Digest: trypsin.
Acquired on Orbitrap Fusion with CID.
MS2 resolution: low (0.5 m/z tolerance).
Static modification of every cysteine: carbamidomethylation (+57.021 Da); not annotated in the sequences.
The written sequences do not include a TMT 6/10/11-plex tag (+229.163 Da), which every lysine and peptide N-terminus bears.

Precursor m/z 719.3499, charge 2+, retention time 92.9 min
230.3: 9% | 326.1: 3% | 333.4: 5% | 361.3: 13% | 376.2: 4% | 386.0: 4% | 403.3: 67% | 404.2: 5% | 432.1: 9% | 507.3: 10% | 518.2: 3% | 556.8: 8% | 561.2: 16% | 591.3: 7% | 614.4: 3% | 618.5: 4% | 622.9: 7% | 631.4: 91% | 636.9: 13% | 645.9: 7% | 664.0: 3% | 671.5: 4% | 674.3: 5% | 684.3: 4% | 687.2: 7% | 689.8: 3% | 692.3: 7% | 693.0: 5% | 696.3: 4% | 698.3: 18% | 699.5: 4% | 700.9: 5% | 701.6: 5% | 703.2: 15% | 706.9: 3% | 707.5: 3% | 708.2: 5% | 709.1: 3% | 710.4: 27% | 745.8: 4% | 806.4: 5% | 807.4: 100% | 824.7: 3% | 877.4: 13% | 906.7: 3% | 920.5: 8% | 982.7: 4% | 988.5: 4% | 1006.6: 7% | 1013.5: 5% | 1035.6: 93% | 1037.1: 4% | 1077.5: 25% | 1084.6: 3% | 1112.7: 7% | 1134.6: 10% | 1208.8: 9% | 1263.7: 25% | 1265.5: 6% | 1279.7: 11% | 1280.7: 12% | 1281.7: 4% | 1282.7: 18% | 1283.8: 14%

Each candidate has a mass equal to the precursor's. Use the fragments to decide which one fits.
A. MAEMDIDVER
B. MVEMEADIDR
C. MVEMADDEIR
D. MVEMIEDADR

Answer: A

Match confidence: 99%
Peaks accounted for: a1 = 333.4, b1 = 361.3, y3 = 403.3, y3 13C = 404.2, b2 = 432.1, y4 = 518.2, b3 = 561.2, y5-NH3 = 614.4, y5 = 631.4, b4-H2O = 674.3, b4 = 692.3, precursor-H2O(2+) = 710.4, b5 = 807.4, y7 = 877.4, b6 = 920.5, y8-H2O = 988.5, y8 = 1006.6, b7 = 1035.6, y9 = 1077.5, b8 = 1134.6, b9 = 1263.7